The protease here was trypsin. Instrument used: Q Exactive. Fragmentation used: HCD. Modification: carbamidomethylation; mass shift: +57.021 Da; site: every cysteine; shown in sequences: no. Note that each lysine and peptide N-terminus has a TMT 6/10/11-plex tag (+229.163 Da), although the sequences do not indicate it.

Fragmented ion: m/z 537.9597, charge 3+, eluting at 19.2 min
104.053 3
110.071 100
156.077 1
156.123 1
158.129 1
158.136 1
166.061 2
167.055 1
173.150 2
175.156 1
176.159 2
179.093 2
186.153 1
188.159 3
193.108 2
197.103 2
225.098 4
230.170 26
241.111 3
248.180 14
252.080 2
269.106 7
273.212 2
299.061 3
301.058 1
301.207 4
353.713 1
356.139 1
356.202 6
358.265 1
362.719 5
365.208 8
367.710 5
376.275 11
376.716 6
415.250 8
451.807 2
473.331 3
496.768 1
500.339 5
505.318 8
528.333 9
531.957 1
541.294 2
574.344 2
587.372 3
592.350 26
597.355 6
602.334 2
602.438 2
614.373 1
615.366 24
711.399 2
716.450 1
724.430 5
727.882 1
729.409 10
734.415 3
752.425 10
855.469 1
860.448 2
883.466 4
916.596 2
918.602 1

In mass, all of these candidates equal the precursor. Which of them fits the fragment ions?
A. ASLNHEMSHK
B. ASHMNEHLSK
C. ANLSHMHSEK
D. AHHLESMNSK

C, i.e. ANLSHMHSEK. Ion matches (b and y): 6 for A, 2 for B, 13 for C and 2 for D.

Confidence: 0.99
Identified fragments: 104.053 immonium M; 110.071 immonium H; 197.103 SH-CO internal; 225.098 SH internal; 230.170 cleaved tag; 241.111 HM-CO internal; 269.106 HM internal; 273.212 a1; 301.207 b1; 356.139 SHM internal; 356.202 y4-H2O^2; 358.265 y1-H2O; 365.208 y4^2; 367.710 b5-H2O^2; 376.275 y1; 376.716 b5^2; 415.250 b2; 500.339 a3; 505.318 y2; 528.333 b3; 531.957 parent-H2O^3; 574.344 y3-H2O; 587.372 a4; 592.350 y3; 597.355 b4-H2O; 615.366 b4; 711.399 y4-H2O; 724.430 a5; 729.409 y4; 734.415 b5-H2O; 752.425 b5; 855.469 a6; 860.448 y5; 883.466 b6